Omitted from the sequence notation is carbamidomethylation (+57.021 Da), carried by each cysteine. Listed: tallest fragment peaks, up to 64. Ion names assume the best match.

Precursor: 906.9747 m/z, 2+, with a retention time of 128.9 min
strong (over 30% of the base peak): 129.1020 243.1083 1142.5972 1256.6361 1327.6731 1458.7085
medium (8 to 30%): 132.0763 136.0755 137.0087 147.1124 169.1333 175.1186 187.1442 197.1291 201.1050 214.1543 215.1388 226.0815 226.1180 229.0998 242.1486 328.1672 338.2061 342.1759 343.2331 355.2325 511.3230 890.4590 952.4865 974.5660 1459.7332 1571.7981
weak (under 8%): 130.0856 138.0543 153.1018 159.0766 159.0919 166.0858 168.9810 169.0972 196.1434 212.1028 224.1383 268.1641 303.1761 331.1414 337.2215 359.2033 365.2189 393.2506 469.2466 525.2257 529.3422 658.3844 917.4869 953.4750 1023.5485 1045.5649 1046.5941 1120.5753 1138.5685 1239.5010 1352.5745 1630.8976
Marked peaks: y1+ +R at 175.1186; y2+ +Q at 303.1761; y4+ +LI at 529.3422; y5+ +Q(deam) at 658.3844; y7+ +MQ at 917.4869; y9+ +PQ at 1142.5972; y10+ +N at 1256.6361; y11+ +A at 1327.6731; y12+ +M at 1458.7085; y13+ +I at 1571.7981; b2+ +QL at 242.1486; b3+ +I at 355.2325; b2-H2O+ at 224.1383; b3-H2O+ at 337.2215; b3-NH3+ at 338.2061; b4-NH3+ at 469.2466; a2+ at 214.1543; internal-NP at 212.1028; internal-PQ at 226.1180
Call: QLIMANPQMQQ(deam)LIQR
ID confidence: 95%
Modifications: deamidation on Q11 | Calculated monoisotopic mass: 1811.9386 Da | Explained intensity: 43% | Bond coverage: 10 of 14 | Precursor neutral mass: 1811.935 Da

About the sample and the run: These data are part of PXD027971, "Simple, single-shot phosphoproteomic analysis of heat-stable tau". Organisms in this study: Macaca mulatta and Rattus norvegicus. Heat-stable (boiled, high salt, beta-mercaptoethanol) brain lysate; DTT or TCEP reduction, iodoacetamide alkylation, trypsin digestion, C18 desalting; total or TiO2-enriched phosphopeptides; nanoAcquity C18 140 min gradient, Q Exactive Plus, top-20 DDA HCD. Sample conditions: material: dorsolateral prefrontal cortex; time: 15.5 years of age; age group: young; extract: heat-stable fraction, total lysate (unenriched). Cleaved with trypsin.